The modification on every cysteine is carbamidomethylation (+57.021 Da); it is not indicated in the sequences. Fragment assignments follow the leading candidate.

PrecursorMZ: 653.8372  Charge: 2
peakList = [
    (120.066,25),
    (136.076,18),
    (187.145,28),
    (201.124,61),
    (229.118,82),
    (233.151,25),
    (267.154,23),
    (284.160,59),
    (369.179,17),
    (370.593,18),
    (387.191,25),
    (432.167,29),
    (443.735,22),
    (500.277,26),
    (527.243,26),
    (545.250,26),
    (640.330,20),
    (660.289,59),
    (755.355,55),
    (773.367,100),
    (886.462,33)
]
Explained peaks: {"120.066": "y1 +T", "233.151": "y2 +I", "229.118": "b2 +VE", "387.191": "b4 +SA", "545.250": "b6 +SA", "660.289": "b7 +D", "773.367": "b8 +L", "886.462": "b9 +I", "369.179": "b4-H2O", "527.243": "b6-H2O", "755.355": "b8-H2O", "201.124": "a2"}
Sequences that fit:
- VESASADLISTIT | 99%
Formula: C55H95N13O23 | Intensity explained: 69% | Protein match: Cell wall mannoprotein 1 (AO090011000119, Q2U193) | Species: Aspergillus oryzae | Measured neutral mass: 1305.660 Da | Specificity: one end was not made by the enzyme | Residues whose order the peaks leave open: V1-E2, S3-A4, S5-A6, S10-T11

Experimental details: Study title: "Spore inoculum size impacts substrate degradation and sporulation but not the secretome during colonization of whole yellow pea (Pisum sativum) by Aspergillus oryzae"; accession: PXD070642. The study's record names Lathyrus oleraceus and Aspergillus oryzae RIB40. The sample: material: aqueous extract of colonized pea; time: 7 days; medium: whole yellow pea (solid-state fermentation). The peptides result from digestion with trypsin. Acquisition was done on Orbitrap Exploris 480.